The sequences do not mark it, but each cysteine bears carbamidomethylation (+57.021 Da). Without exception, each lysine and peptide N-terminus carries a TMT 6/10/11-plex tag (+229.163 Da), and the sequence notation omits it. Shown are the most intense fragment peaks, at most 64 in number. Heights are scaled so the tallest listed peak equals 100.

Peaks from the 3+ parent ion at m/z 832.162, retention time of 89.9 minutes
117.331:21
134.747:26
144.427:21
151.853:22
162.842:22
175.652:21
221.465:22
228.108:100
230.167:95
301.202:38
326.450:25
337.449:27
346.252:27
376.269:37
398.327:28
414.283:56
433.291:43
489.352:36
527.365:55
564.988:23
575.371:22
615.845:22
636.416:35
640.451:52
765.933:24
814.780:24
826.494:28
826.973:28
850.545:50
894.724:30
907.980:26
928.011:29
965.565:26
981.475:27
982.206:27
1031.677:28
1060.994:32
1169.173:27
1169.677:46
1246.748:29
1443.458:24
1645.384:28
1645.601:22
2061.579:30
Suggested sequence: ALLLTTSNKEDTLFLK (99%)
Elemental formula: C106[13C]12H199N22[15N]3O32
Monoisotopic mass: 2493.5027 Da
Matched intensity: 37%
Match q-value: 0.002
Species: Mus musculus
Precursor neutral mass: 2493.464 Da
Order not fixed by the main ion series: S7-E10, T12-L13
Identified fragments:
117.331:21 = n/a
134.747:26 = n/a
144.427:21 = n/a
151.853:22 = n/a
162.842:22 = n/a
175.652:21 = n/a
221.465:22 = n/a
228.108:100 = n/a
230.167:95 = whole tag
301.202:38 = b1
326.450:25 = n/a
337.449:27 = n/a
346.252:27 = n/a
376.269:37 = y1
398.327:28 = n/a
414.283:56 = b2
433.291:43 = n/a
489.352:36 = y2
527.365:55 = b3
564.988:23 = n/a
575.371:22 = n/a
615.845:22 = n/a
636.416:35 = y3
640.451:52 = b4
765.933:24 = n/a
814.780:24 = n/a
826.494:28 = n/a
826.973:28 = y10++
850.545:50 = y5
894.724:30 = n/a
907.980:26 = n/a
928.011:29 = y12++
965.565:26 = y6
981.475:27 = n/a
982.206:27 = n/a
1031.677:28 = n/a
1060.994:32 = n/a
1169.173:27 = n/a
1169.677:46 = n/a
1246.748:29 = n/a
1443.458:24 = n/a
1645.384:28 = n/a
1645.601:22 = n/a
2061.579:30 = n/a

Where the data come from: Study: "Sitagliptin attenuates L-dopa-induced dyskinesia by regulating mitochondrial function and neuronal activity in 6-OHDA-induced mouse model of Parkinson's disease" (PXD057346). The specimen is from Mus musculus. Sample details: run type: fraction series; material: striatum; mixed conditions: vehicle + L-dopa and sitagliptin + L-dopa; fraction: fraction 03. Enzyme: trypsin. The instrument in this experiment was Orbitrap Exploris 240; ions were fragmented by HCD.